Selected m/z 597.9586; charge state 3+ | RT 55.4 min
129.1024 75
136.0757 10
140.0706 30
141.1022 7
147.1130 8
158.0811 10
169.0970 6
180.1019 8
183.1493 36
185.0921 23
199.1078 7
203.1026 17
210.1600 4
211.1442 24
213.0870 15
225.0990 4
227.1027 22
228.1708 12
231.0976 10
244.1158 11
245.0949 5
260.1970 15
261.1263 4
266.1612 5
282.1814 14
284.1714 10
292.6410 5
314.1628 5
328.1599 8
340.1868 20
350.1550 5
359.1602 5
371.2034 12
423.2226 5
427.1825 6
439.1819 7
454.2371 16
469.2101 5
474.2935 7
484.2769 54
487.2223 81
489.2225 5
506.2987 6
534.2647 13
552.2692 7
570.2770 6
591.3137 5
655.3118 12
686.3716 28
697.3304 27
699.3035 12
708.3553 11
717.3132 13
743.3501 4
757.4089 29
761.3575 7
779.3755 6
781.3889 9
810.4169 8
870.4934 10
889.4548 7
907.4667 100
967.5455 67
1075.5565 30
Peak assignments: 147.11 -> y1+ +K | 284.17 -> y2+ +H | 371.20 -> y3+ +S | 534.26 -> y4+ +Y | 697.33 -> y5+ +Y | 810.42 -> y6+ +I | 907.47 -> y7+ +P | 454.24 -> y7++ | 1075.56 -> y9+ +PA | 781.39 -> y13++ | 231.10 -> b2+ +ET | 570.28 -> b5+ +PEL | 717.31 -> b6+ +M(+15.99) | 129.10 -> y1-H2O+ | 266.16 -> y2-H2O+ | 889.45 -> y7-H2O+ | 213.09 -> b2-H2O+ | 439.18 -> b4-H2O+ | 552.27 -> b5-H2O+ | 699.30 -> b6-H2O+ | 203.10 -> a2+ | 282.18 -> int. API | 340.19 -> int. PEL | 487.22 -> int. PELM(+15.99) | 655.31 -> int. PELM(+15.99)PA | 761.36 -> int. PIYYSH | 136.08 -> imm(Y)
Proposed peptide: ETPELM(+15.99)PAPIYYSHK
Match confidence: 99%
Competing matches: none found
Explained intensity: 52% | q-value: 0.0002 | Precursor neutral mass: 1790.854 Da | Order not fixed by the main ion series: E1-T2, P3-L5, P7-A8
Further peaks fit a co-eluting peptide: KVPLAPDVDLK (2+), giving 228.17 -> b2+ | 260.20 -> y2+ | 474.29 -> y4+ | 686.37 -> y6+ | 757.41 -> y7+ | 870.49 -> y8+ | 967.55 -> y9+

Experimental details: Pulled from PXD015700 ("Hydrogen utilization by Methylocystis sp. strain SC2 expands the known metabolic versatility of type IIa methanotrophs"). This sample is of Methylocystis hydrogenophila origin. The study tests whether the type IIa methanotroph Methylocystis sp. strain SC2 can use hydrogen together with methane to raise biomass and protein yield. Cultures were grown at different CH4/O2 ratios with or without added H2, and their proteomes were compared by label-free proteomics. Digestion protease: trypsin. Instrument | Q Exactive.